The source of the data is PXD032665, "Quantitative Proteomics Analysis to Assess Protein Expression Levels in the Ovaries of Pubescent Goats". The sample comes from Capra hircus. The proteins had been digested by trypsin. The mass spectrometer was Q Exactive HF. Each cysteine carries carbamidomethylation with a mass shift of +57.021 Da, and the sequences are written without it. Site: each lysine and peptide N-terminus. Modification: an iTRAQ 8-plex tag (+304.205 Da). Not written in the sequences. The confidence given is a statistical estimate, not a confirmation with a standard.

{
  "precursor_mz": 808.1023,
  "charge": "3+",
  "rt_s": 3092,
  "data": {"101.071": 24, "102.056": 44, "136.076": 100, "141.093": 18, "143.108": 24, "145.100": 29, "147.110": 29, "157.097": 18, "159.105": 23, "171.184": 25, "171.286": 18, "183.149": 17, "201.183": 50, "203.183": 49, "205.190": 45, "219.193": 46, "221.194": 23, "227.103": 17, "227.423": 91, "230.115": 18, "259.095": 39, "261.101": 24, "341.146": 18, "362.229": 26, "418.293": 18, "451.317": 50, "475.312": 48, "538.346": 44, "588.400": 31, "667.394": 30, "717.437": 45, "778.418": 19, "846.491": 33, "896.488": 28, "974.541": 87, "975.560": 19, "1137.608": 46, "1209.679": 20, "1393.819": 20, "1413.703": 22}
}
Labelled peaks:
| m/z | ion |
|---|---|
| 451.32 | y1 |
| 538.35 | y2 |
| 667.39 | y3 |
| 896.49 | y5 |
| 362.23 | b1 |
| 475.31 | b2 |
| 588.40 | b3 |
| 717.44 | b4 |
| 846.49 | b5 |
| 974.54 | b6 |
| 1137.61 | b7 |
| 1413.70 | b9 |
| 778.42 | y4-NH3 |
| 101.07 | Q immonium |
| 102.06 | E immonium |
| 136.08 | Y immonium |
Proposed sequence: GLLEEQYFELTQESK
Estimated confidence: 0.99
Backbone bonds with an ion: 12 of 14; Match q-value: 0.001; Neutral mass: 2421.285 Da